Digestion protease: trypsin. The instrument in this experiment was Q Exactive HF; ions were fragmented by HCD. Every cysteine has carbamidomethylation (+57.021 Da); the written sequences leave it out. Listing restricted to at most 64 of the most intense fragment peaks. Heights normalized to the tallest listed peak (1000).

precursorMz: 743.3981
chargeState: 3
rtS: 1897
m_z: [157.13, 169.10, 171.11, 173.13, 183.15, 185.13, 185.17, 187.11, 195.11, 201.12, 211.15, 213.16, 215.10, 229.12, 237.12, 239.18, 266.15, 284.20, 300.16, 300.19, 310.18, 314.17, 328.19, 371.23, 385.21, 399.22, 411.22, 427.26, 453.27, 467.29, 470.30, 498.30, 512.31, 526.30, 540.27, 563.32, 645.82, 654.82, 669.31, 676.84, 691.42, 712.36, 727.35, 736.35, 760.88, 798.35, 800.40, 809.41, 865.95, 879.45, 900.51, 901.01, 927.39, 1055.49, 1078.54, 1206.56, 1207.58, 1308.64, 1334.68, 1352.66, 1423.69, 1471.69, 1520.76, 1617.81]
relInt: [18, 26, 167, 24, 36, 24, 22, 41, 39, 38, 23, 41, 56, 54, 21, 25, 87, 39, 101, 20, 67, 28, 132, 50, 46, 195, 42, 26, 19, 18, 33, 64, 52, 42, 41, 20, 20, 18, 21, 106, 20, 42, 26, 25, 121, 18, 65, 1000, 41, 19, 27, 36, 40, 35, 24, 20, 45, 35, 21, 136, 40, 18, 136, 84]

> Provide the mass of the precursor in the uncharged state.
The expression (m/z − 1.00728) × 3 evaluates to 2227.172 Da.

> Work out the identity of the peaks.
[(310.18, "y2"), (411.22, "y3"), (540.27, "y4"), (669.31, "y5"), (798.35, "y6"), (927.39, "y7"), (1055.49, "y8"), (1352.66, "y11"), (676.84, "y11²⁺"), (1423.69, "y12"), (712.36, "y12²⁺"), (1520.76, "y13"), (760.88, "y13²⁺"), (1617.81, "y14"), (809.41, "y14²⁺"), (865.95, "y15²⁺"), (171.11, "b2"), (284.20, "b3"), (399.22, "b4"), (498.30, "b5"), (800.40, "y14-H2O²⁺"), (371.23, "a4"), (470.30, "a5"), (157.13, "AL-CO internal"), (169.10, "PA internal"), (173.13, "SL-CO internal"), (183.15, "LP-CO internal"), (185.13, "AL internal"), (185.17, "VL-CO internal"), (187.11, "DV-CO internal"), (195.11, "PP internal"), (201.12, "SL internal"), (211.15, "LP internal"), (213.16, "VL internal"), (215.10, "DV internal"), (229.12, "LD internal"), (266.15, "PPA internal"), (300.16, "ALD internal"), (328.19, "LDV internal"), (563.32, "PPAPSL internal")]

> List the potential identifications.
VALDVLPPAPSLKEEEETYK - 0.99

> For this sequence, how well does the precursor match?
Expected m/z 743.3947; deviation +4.5 ppm.

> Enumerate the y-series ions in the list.
y2, y3, y4, y5, y6, y7, y8, y11, y12, y13, y14 and y15.

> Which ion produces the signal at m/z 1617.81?
The ion at m/z 1617.81 is y14, corresponding to the last 14 residues (PPAPSLKEEEETYK), charge 1+.